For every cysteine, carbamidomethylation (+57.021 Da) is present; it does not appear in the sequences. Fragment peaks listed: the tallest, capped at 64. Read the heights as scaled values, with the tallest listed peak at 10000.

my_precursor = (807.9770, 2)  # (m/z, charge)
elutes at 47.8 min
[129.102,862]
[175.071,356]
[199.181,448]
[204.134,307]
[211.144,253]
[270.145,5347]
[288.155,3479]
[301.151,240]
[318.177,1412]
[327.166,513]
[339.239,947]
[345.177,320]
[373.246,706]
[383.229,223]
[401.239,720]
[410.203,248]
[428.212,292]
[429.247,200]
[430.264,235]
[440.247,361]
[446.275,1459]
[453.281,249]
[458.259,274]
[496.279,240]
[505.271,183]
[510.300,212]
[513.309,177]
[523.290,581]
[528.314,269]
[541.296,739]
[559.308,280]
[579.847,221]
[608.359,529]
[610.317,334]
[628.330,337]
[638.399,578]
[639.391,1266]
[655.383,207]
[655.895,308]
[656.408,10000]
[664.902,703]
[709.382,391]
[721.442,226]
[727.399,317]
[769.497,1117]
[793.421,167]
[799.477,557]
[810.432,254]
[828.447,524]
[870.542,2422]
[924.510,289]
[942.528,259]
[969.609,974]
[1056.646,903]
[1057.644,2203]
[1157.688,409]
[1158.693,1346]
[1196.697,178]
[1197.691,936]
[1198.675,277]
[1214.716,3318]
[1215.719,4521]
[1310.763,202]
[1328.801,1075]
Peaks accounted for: 204.134 [y2], 318.177 [y3], 446.275 [y4], 656.408 [y6], 769.497 [y7], 870.542 [y8], 969.609 [y9], 1056.646 [y10], 1157.688 [y11], 1214.716 [y12], 175.071 [b2], 288.155 [b3], 401.239 [b4], 458.259 [b5], 559.308 [b6], 129.102 [y1-H2O], 301.151 [y3-NH3], 429.247 [y4-NH3], 1196.697 [y12-H2O], 1197.691 [y12-NH3], 1310.763 [y13-NH3], 270.145 [b3-H2O], 383.229 [b4-H2O], 440.247 [b5-H2O], 541.296 [b6-H2O], 628.330 [b7-H2O], 727.399 [b8-H2O], 828.447 [b9-H2O], 373.246 [a4], 430.264 [a5], 211.144 [internal IP], 339.239 [internal PIK], 345.177 [internal GTSV], 453.281 [internal PIKN], 510.300 [internal PIKNG], 1215.719 [y12 M+1]
Interpretation: SSLIGTSVTIPIKNGK
Confidence: very high
Formula: C71H127N19O23
Theoretical neutral mass: 1613.9352 Da
Matched intensity: 76%
Bond coverage: 12 of 15
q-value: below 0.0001
Protein: Uncharacterized protein (SMACR_01967, A0A8S8ZPQ4)
Position in protein: 178-193
Taxon: Sordaria macrospora

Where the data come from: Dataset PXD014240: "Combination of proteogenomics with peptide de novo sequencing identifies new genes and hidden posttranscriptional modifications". The sample is from Sordaria macrospora. Recorded for this sample: strain: R19027 (wild type); genotype: wild type; genome: PRJNA391581; material: mycelium; time: 7 days; medium: BMM liquid medium; method: trypsin digestion, pH 8. Digest: trypsin.